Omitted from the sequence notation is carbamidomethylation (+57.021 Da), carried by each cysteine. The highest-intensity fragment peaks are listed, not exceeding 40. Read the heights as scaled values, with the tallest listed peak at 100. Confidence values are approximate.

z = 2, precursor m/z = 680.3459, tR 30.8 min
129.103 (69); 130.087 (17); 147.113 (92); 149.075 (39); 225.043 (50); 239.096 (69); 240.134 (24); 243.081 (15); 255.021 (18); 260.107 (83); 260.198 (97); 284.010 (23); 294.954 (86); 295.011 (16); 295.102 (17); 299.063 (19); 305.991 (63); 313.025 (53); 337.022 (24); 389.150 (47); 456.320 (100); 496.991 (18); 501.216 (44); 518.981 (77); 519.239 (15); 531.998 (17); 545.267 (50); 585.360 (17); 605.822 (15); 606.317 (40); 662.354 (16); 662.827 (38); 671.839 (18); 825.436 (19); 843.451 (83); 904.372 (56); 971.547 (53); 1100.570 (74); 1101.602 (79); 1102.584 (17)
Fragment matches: 129.103 y1-H2O+, 130.087 y1-NH3+, 147.113 y1+, 243.081 b2-NH3+, 260.107 b2+, 260.198 y2+, 389.150 b3+, 456.320 y4+, 501.216 b8++, 585.360 y5+, 605.822 y10-H2O++, 606.317 y10-NH3++, 671.839 prec-NH3++, 825.436 y7-H2O+, 843.451 y7+, 904.372 b7+, 971.547 y8+, 1100.570 y9+
Top candidate: MQEKEEEPVIK, probability 99%
Precursor error: +1.5 ppm
Bonds covered: 8 of 10
Species: Homo sapiens
Precursor neutral mass: 1358.677 Da

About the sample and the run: Organism of origin: Homo sapiens. Dissociation method: HCD.